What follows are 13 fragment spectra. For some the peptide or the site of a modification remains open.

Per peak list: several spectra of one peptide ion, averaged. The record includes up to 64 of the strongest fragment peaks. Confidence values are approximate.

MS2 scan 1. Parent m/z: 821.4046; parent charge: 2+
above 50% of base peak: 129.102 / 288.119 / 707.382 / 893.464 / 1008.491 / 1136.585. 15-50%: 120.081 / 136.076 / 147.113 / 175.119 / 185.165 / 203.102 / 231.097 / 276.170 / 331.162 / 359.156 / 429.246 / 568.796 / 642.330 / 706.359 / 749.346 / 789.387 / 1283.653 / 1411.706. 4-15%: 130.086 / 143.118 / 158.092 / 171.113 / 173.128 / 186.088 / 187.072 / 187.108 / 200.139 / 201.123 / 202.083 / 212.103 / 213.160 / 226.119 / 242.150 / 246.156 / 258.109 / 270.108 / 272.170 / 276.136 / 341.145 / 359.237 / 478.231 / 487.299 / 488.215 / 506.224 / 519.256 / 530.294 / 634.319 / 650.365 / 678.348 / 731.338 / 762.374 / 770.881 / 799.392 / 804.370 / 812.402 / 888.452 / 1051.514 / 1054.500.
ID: TEGAFKDWGYQLAR
Assignment confidence: very strong
Mods: none; Formula: C75H108N20O22; From protein: Isocitrate dehydrogenase [NADP] (icd, P08200); Location: 237-250; Species: Escherichia coli; Order not fixed by the main ion series: none
Ions assigned: 175.119: y1+ +R, 246.156: y2+ +A, 359.237: y3+ +L, 487.299: y4+ +Q, 650.365: y5+ +Y, 707.382: y6+ +G, 893.464: y7+ +W, 1008.491: y8+ +D, 1136.585: y9+ +K, 568.796: y9++, 1283.653: y10+ +F, 642.330: y10++, 1411.706: y12+ +GA, 706.359: y12++, 770.881: y13++ +E, 231.097: b2+ +TE, 288.119: b3+ +G, 359.156: b4+ +A, 506.224: b5+ +F, 634.319: b6+ +K, 749.346: b7+ +D, 158.092: y1-NH3+, 762.374: y13-NH3++, 270.108: b3-H2O+, 341.145: b4-H2O+, 488.215: b5-H2O+, 731.338: b7-H2O+, 203.102: a2+, 331.162: a4+, 478.231: a5+, 812.402: prec-H2O++, 187.072: int EG, 242.150: int QL, 258.109: int EGA, 276.136: int GAF, 276.170: int FK, 120.081: imm(F), 136.076: imm(Y)

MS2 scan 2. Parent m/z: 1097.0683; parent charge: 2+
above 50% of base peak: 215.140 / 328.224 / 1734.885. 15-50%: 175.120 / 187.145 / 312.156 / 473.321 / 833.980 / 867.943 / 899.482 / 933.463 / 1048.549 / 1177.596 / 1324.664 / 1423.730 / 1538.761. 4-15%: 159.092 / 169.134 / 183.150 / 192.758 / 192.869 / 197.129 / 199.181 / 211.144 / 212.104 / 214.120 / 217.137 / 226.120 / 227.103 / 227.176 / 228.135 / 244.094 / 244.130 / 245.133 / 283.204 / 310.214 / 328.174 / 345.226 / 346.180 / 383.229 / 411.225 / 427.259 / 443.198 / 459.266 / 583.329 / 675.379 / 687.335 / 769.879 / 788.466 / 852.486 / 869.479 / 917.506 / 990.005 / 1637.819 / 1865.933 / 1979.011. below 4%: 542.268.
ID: TIIMPVDVFEMELSDKAVR
Assignment confidence: very strong
Mods: none; Formula: C97H161N23O30S2; From protein: Universal stress protein UP12 (uspG, P39177); Location: 4-22; Species: Escherichia coli; Order not fixed by the main ion series: T1-I2, S14-D15, A17-V18
Ions assigned: 175.120: y1+ +R, 345.226: y3+ +AV, 473.321: y4+ +K, 675.379: y6+ +SD, 788.466: y7+ +L, 917.506: y8+ +E, 1048.549: y9+ +M, 1177.596: y10+ +E, 1324.664: y11+ +F, 1423.730: y12+ +V, 1538.761: y13+ +D, 769.879: y13++, 1637.819: y14+ +V, 1734.885: y15+ +P, 867.943: y15++, 1865.933: y16+ +M, 933.463: y16++, 1979.011: y17+ +I, 990.005: y17++, 215.140: b2+ +TI, 328.224: b3+ +I, 459.266: b4+ +M, 869.479: b8+, 197.129: b2-H2O+, 310.214: b3-H2O+, 187.145: a2+, 199.181: int II-CO, 217.137: int IM-CO, 227.176: int II, 244.130: int DK, 245.133: int IM, 312.156: int PVD, 328.174: int MPV, 411.225: int PVDV, 443.198: int MPVD, 687.335: int PVDVFE

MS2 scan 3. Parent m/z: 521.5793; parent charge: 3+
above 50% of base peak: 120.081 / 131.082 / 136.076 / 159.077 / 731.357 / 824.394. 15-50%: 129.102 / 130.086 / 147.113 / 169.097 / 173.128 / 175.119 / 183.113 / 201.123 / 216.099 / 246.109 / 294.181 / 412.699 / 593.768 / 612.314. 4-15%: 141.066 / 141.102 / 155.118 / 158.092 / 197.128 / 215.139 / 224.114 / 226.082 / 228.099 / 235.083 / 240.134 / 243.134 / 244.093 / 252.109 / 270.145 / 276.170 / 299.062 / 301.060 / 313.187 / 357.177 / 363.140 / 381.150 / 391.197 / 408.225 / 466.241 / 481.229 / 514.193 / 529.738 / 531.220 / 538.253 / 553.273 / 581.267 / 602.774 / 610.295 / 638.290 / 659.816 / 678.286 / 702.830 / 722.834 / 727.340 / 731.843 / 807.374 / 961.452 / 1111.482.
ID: TGSLENHPDGFNFK
Assignment confidence: very strong
Mods: none; Formula: C69H99N19O23; From protein: Inhibitor of vertebrate lysozyme (ivy, P0AD59); Location: 144-157; Species: Escherichia coli; Order not fixed by the main ion series: T1-G2, G10-F11
Ions assigned: 147.113: y1+ +K, 294.181: y2+ +F, 408.225: y3+ +N, 612.314: y5+ +GF, 727.340: y6+ +D, 824.394: y7+ +P, 412.699: y7++, 961.452: y8+ +H, 481.229: y8++, 538.253: y9++ +N, 602.774: y10++ +E, 702.830: y12++ +SL, 159.077: b2+ +TG, 246.109: b3+ +S, 129.102: y1-H2O+, 130.086: y1-NH3+, 276.170: y2-H2O+, 391.197: y3-NH3+, 807.374: y7-NH3+, 529.738: y9-NH3++, 593.768: y10-H2O++, 722.834: y13-NH3++, 141.066: b2-H2O+, 228.099: b3-H2O+, 131.082: a2+, 173.128: int SL-CO, 183.113: int SL-H2O, 201.123: int SL, 215.139: int LE-CO, 216.099: int EN-CO, 224.114: int NH-CO, 226.082: int EN-H2O, 243.134: int LE, 244.093: int EN, 252.109: int NH, 357.177: int LEN, 363.140: int ENH-H2O, 381.150: int ENH, 531.220: int PDGFN, 678.286: int PDGFNF, 120.081: imm(F)

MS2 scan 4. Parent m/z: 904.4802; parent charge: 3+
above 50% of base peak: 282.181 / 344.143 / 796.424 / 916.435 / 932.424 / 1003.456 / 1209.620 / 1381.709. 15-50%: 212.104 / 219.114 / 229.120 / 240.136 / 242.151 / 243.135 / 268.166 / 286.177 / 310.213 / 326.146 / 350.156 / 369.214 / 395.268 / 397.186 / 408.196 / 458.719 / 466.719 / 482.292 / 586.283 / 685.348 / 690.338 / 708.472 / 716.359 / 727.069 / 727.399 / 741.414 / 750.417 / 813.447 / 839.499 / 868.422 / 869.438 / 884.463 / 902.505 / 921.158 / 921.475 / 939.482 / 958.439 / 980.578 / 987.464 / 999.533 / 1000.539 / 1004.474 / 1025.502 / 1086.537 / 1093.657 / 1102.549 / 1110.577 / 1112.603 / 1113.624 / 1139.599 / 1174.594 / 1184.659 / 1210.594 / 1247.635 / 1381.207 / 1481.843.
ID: TAIPLVLLTM[Oxidation]AIGEWVAPQGEQMAR
Assignment confidence: weak
Runners-up: TAIPLVLLTMAIGEWVAPQGEQM[Oxidation]AR, very weak
Ions assigned for the leading candidate: 916.435: y8+, 458.719: y8++, 987.464: y9+ +A, 1086.537: y10+ +V, 286.177: b3+ +TAI, 708.472: b7+, 268.166: b3-H2O+

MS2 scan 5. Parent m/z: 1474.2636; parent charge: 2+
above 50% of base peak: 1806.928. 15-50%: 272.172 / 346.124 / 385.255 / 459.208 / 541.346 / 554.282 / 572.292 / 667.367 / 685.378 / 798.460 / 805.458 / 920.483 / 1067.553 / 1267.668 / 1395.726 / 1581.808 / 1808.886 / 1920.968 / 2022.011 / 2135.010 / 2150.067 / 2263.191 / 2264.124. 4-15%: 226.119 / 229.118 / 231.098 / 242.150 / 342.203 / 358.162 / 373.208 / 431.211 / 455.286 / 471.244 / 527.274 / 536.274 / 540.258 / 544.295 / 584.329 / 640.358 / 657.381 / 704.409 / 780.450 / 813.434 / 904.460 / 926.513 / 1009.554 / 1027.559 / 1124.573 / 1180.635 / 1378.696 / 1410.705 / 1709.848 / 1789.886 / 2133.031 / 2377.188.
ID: TEDILLLQTNPQWQSIFDTYGVLPR
Assignment confidence: very strong
Mods: none; Formula: C135H207N33O41; From protein: Phosphatidylglycerol--prolipoprotein diacylglyceryl transferase (lgt, P60955); Location: 171-195; Species: Escherichia coli; Order not fixed by the main ion series: T1-E2, P11-Q12, G21-V22, P24-R25
Ions assigned: 272.172: y2+ +PR, 385.255: y3+ +L, 541.346: y5+ +GV, 704.409: y6+ +Y, 805.458: y7+ +T, 920.483: y8+ +D, 1067.553: y9+ +F, 1180.635: y10+ +I, 1267.668: y11+ +S, 1395.726: y12+ +Q, 1581.808: y13+ +W, 1806.928: y15+ +PQ, 1920.968: y16+ +N, 2022.011: y17+ +T, 2150.067: y18+ +Q, 231.098: b2+ +TE, 346.124: b3+ +D, 459.208: b4+ +I, 572.292: b5+ +L, 685.378: b6+ +L, 798.460: b7+ +L, 926.513: b8+ +Q, 1027.559: b9+ +T, 1378.696: y12-NH3+, 1789.886: y15-NH3+, 2133.031: y18-NH3+, 554.282: b5-H2O+, 667.367: b6-H2O+, 780.450: b7-H2O+, 1009.554: b9-H2O+, 1124.573: b10-NH3+, 431.211: a4+, 544.295: a5+, 657.381: a6+, 226.119: int PQ, 229.118: int DI, 242.150: int LQ, 342.203: int DIL, 358.162: int EDI, 455.286: int DILL, 471.244: int EDIL, 540.258: int PQWQ

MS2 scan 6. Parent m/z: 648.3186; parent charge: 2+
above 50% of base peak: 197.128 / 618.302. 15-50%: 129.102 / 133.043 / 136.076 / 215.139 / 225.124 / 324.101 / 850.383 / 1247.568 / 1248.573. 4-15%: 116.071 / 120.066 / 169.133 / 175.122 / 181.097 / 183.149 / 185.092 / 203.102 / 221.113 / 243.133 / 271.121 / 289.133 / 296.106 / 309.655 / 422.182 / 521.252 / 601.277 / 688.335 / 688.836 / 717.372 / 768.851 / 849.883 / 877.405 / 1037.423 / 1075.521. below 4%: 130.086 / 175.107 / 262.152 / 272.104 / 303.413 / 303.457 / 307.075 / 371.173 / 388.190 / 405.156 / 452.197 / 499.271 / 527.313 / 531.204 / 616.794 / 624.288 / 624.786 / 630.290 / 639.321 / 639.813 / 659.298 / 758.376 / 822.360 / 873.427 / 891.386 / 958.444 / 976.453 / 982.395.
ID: TTC[Carbamidomethyl]WKPTTVTT
Assignment confidence: strong
Mods: carbamidomethylation on C3; Formula: C56H90N14O19S; Order not fixed by the main ion series: C3-T8
Ions assigned: 120.066: y1+ +T, 221.113: y2+ +T, 203.102: b2+ +TT, 976.453: b8+, 1075.521: b9+ +V, 185.092: b2-H2O+, 531.204: b4-H2O+, 659.298: b5-H2O+, 958.444: b8-H2O+, 175.107: a2+, 133.043: imm(C(cam))

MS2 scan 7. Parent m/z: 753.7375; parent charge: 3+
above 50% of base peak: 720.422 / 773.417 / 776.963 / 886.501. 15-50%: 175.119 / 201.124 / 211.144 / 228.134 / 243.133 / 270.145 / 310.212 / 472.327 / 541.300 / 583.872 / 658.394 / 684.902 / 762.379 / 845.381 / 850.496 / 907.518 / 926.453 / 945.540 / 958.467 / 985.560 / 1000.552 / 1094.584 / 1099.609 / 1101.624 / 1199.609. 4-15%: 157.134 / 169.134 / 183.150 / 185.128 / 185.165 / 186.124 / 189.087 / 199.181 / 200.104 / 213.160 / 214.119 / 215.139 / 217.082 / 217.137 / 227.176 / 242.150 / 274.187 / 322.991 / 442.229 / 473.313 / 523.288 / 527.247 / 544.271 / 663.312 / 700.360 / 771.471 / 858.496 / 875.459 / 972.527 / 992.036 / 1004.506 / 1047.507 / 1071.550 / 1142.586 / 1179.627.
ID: STVANAFADLGINVIDADIIAR
Assignment confidence: moderate
Runners-up: STVANAFAN[Deamidated]LGINVIDADIIAR, very weak
Ions assigned for the leading candidate: 175.119: y1+ +R, 472.327: y4+ +IIA, 658.394: y6+ +AD, 773.417: y7+ +D, 886.501: y8+ +I, 985.560: y9+ +V, 1099.609: y10+ +N, 189.087: b2+ +ST, 544.271: b6+, 762.379: b8+ +FA, 1047.507: b11+ +DLG, 541.300: y10-H2O++, 270.145: b3-H2O+, 527.247: b6-NH3+, 1142.586: b12-H2O+, 442.229: int NVID

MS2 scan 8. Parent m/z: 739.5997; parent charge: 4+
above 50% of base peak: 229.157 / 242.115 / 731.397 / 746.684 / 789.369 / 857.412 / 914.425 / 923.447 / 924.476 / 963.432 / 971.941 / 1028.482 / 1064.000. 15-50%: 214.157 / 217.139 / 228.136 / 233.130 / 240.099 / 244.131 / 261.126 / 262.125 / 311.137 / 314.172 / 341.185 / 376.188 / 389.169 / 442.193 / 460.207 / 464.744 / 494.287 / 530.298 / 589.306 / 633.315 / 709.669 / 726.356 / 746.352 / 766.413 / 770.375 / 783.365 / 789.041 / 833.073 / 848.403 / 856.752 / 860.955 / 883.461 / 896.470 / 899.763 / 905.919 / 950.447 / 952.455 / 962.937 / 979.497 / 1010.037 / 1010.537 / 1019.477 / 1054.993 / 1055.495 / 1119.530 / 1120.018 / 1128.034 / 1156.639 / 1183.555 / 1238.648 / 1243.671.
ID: TSAEALQQAIDDNFWHAEYRDYRR
Assignment confidence: strong
Mods: none; Formula: C129H187N39O42; Order not fixed by the main ion series: T1-E4, L6-Q7, D11-F14, A17-E18, Y19-D21, Y22-R24
Ions assigned: 494.287: y3+ +YRR, 464.744: y6++ +YRD, 633.315: y9++ +HAE, 726.356: y10++ +W, 971.941: y14++, 1028.482: y15++ +I, 1064.000: y16++ +A, 709.669: y16+++, 1128.034: y17++ +Q, 389.169: b4+, 460.207: b5+ +A, 914.425: b16++, 848.403: y12-NH3++, 962.937: y14-H2O++, 963.432: y14-NH3++, 1019.477: y15-H2O++, 1054.993: y16-H2O++, 1055.495: y16-NH3++, 1183.555: y18-NH3++, 242.115: b3-H2O+, 442.193: b5-H2O+, 905.919: b16-NH3++, 314.172: int EAL

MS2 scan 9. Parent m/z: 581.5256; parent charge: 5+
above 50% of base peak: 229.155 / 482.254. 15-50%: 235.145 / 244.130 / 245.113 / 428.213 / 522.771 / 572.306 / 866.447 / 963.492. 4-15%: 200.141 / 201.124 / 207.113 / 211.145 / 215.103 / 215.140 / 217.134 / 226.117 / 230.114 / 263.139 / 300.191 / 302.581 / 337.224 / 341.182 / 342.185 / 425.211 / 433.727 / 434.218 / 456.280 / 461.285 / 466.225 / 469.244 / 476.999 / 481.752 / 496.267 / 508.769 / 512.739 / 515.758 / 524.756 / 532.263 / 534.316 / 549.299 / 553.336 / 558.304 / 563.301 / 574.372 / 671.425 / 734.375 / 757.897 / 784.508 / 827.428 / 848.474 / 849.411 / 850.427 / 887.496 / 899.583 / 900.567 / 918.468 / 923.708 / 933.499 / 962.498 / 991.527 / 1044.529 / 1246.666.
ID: SVLVGLQSFAEGLDLKGDLLSQVHIHK
Assignment confidence: weak
Ions assigned: 534.316: y4+, 848.474: y7+ +SQV, 300.191: b3+ +SVL, 456.280: b5+ +VG

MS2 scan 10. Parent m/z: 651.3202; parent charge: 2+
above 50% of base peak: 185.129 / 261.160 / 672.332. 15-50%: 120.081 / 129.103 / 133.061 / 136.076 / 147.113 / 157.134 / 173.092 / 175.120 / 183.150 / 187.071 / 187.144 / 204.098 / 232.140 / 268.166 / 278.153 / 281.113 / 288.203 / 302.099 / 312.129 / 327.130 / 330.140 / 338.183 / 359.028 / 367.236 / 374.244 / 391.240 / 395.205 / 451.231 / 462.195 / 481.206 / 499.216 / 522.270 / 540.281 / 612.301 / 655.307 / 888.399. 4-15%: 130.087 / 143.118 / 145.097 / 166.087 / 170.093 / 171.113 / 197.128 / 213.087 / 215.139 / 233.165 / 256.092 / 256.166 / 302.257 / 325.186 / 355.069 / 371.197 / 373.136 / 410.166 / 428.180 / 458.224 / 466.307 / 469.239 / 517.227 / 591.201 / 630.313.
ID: TAN[Deamidated]GTAIPIGGGSAN
Assignment confidence: strong
Mods: deamidation on N3; Formula: C53H88N16O22; From protein: Type 1 fimbrin D-mannose specific adhesin (fimH, P08191); Location: 26-40; Species: Escherichia coli; Order not fixed by the main ion series: T1-A2, N3-A6, P8-I9, G10-S13
Ions assigned: 133.061: y1+ +N, 204.098: y2+ +A, 462.195: y6+, 672.332: y8+ +PI, 173.092: b2+ +TA, 517.227: b6+, 630.313: b7+ +I, 187.071: y2-NH3+, 330.140: y4-H2O+, 655.307: y8-NH3+, 327.130: b4-H2O+, 428.180: b5-H2O+, 499.216: b6-H2O+, 612.301: b7-H2O+, 145.097: a2+, 268.166: int PIG, 325.186: int PIGG, 469.239: int PIGGGS

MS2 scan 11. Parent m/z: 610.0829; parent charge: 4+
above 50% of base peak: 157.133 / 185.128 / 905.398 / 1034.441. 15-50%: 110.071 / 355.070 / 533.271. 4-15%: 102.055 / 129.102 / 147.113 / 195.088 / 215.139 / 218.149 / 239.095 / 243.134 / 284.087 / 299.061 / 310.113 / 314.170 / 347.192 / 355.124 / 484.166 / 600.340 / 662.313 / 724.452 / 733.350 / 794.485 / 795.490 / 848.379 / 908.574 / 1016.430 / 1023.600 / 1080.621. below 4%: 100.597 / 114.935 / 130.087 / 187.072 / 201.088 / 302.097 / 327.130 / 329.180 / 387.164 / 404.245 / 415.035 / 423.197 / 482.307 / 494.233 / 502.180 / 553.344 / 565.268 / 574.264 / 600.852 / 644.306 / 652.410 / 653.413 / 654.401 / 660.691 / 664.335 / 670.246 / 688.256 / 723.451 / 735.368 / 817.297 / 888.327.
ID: TDKLSGVYEHHILHPHALLTR
Assignment confidence: weak
Ions assigned: 404.245: y7++, 654.401: y11++, 660.691: y17+++, 423.197: b11+++, 347.192: y6-NH3++, 102.055: imm(E), 110.071: imm(H)

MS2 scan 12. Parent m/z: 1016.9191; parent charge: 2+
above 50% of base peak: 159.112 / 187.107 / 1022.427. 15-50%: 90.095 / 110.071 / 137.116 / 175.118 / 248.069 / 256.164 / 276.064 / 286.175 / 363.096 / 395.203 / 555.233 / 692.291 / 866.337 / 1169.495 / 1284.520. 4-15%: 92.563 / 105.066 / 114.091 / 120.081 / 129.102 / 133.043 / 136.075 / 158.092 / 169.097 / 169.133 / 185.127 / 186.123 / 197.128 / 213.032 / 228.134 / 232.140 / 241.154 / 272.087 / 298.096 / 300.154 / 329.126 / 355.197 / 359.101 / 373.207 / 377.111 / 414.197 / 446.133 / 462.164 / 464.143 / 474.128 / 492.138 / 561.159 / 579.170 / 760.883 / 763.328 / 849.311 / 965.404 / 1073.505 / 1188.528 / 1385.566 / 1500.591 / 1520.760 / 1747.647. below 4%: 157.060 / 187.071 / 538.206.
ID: SVVSC[Carbamidomethyl]DTDFGVCAHC[Carbamidomethyl]YGR
Assignment confidence: very strong
Mods: carbamidomethylation on C5 and carbamidomethylation on C15; Formula: C83H125N25O29S3; From protein: DNA-directed RNA polymerase subunit beta' (rpoC, P0A8T7); Location: 884-901; Species: Escherichia coli; Order not fixed by the main ion series: S1-V2
Ions assigned: 175.118: y1+ +R, 232.140: y2+ +G, 395.203: y3+ +Y, 555.233: y4+ +C[Carbamidomethyl], 692.291: y5+ +H, 763.328: y6+ +A, 866.337: y7+ +C, 965.404: y8+ +V, 1022.427: y9+ +G, 1169.495: y10+ +F, 1284.520: y11+ +D, 1385.566: y12+ +T, 1500.591: y13+ +D, 1747.647: y15+ +SC[Carbamidomethyl], 187.107: b2+ +SV, 286.175: b3+ +V, 373.207: b4+ +S, 158.092: y1-NH3+, 538.206: y4-NH3+, 849.311: y7-NH3+, 169.097: b2-H2O+, 355.197: b4-H2O+, 159.112: a2+, 248.069: int SC[Carbamidomethyl], 276.064: int C[Carbamidomethyl]D, 298.096: int HC[Carbamidomethyl], 359.101: int C[Carbamidomethyl]DT-H2O, 363.096: int SC[Carbamidomethyl]D, 377.111: int C[Carbamidomethyl]DT, 462.164: int VSC[Carbamidomethyl]D, 464.143: int SC[Carbamidomethyl]DT, 492.138: int C[Carbamidomethyl]DTD, 110.071: imm(H), 120.081: imm(F), 133.043: imm(C(cam)), 136.075: imm(Y)

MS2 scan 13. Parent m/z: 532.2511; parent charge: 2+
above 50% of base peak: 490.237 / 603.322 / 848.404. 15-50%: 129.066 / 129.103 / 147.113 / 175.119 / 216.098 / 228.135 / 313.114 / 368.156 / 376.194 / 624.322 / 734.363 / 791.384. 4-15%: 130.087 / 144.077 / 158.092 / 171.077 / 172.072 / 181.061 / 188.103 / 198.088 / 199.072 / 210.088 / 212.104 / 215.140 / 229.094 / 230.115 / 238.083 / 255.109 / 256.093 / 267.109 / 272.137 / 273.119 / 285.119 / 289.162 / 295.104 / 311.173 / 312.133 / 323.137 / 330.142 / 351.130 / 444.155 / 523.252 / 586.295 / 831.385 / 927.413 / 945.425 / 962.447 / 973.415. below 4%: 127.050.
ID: TNGGMLNSNR
Assignment confidence: very strong
Mods: none; Formula: C40H70N16O16S; From protein: Uncharacterized protein YhhA (yhhA, P0ADX7); Location: 99-108; Species: Escherichia coli; Order not fixed by the main ion series: none
Ions assigned: 175.119: y1+ +R, 289.162: y2+ +N, 376.194: y3+ +S, 490.237: y4+ +N, 603.322: y5+ +L, 734.363: y6+ +M, 791.384: y7+ +G, 848.404: y8+ +G, 962.447: y9+ +N, 216.098: b2+ +TN, 273.119: b3+ +G, 330.142: b4+ +G, 158.092: y1-NH3+, 272.137: y2-NH3+, 586.295: y5-NH3+, 831.385: y8-NH3+, 945.425: y9-NH3+, 198.088: b2-H2O+, 199.072: b2-NH3+, 255.109: b3-H2O+, 256.093: b3-NH3+, 312.133: b4-H2O+, 313.114: b4-NH3+, 444.155: b5-NH3+, 188.103: a2+, 523.252: prec-H2O++, 144.077: int NG-CO, 172.072: int NG, 228.135: int LN, 229.094: int NGG

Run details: The sample comes from Escherichia coli. MS2 fragmentation method: HCD.